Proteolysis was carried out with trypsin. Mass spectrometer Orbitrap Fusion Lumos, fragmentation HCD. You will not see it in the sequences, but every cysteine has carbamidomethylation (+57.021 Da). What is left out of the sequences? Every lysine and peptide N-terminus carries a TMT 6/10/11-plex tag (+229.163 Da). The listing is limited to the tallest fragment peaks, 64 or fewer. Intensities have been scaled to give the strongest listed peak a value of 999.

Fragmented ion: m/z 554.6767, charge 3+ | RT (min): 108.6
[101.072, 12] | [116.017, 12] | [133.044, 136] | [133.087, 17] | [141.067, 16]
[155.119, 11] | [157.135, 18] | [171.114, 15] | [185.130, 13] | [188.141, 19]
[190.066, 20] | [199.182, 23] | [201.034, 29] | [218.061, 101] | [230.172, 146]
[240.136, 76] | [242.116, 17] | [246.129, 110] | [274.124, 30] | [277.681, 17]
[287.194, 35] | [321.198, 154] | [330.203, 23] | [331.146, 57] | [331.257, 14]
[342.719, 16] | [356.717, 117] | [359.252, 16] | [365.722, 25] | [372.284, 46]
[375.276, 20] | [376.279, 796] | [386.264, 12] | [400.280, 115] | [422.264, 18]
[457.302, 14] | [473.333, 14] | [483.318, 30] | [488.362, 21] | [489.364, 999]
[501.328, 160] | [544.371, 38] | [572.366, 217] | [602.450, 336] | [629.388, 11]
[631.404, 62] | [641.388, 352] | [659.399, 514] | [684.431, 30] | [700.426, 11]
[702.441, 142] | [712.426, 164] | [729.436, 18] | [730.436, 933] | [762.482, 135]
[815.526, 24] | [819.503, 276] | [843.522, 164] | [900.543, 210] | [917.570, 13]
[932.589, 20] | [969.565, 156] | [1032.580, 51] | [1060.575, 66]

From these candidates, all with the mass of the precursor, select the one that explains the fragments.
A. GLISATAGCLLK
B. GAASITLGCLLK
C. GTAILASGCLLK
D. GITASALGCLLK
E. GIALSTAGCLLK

D; GITASALGCLLK.

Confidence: near certain, 99%
Identified fragments: 133.044: immonium C(cam); 157.135: internal-AL-CO; 171.114: internal-LG; 185.130: internal-AL; 190.066: internal-GC-CO; 218.061: internal-GC; 230.172: tag ion; 246.129: internal-CL-CO; 274.124: internal-CL; 287.194: b1; 331.146: internal-LGC; 359.252: y1-NH3; 372.284: a2; 376.279: y1; 400.280: b2; 473.333: a3; 483.318: b3-H2O; 489.364: y2; 501.328: b3; 544.371: a4; 572.366: b4; 602.450: y3; 631.404: a5; 641.388: b5-H2O; 659.399: b5; 702.441: a6; 712.426: b6-H2O; 730.436: b6; 762.482: y4; 815.526: a7; 819.503: y5; 843.522: b7; 900.543: b8; 932.589: y6; 1032.580: a9; 1060.575: b9